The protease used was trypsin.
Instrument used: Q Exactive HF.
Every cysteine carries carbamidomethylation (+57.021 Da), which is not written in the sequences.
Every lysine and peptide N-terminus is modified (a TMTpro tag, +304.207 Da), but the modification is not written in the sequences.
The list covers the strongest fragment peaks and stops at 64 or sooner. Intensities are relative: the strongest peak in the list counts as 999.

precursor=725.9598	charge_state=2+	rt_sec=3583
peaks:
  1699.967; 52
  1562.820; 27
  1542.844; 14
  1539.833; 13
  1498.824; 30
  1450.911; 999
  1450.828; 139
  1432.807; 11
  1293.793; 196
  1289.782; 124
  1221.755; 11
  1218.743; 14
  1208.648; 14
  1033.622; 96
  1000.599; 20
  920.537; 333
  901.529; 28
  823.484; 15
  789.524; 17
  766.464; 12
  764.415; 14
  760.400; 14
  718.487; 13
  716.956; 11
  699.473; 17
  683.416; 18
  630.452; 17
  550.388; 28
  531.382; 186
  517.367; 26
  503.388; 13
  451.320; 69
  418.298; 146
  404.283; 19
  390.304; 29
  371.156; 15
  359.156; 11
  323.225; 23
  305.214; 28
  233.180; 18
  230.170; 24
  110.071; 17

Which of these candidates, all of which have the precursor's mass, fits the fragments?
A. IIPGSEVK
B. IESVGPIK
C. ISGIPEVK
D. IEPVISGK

A: IIPGSEVK. For the b and y ions, the match counts are 10 for A, 5 for B, 6 for C and 4 for D.

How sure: 99%
Peak annotations:
m/z 305.21: whole tag
m/z 371.16: internal PGSE
m/z 390.30: a1
m/z 418.30: b1
m/z 451.32: y1
m/z 503.39: a2
m/z 531.38: b2
m/z 550.39: y2
m/z 716.96: prec-18^2+
m/z 766.46: y4
m/z 823.48: y5
m/z 901.53: b6
m/z 920.54: y6
m/z 1000.60: b7
m/z 1033.62: y7
m/z 1450.91: prec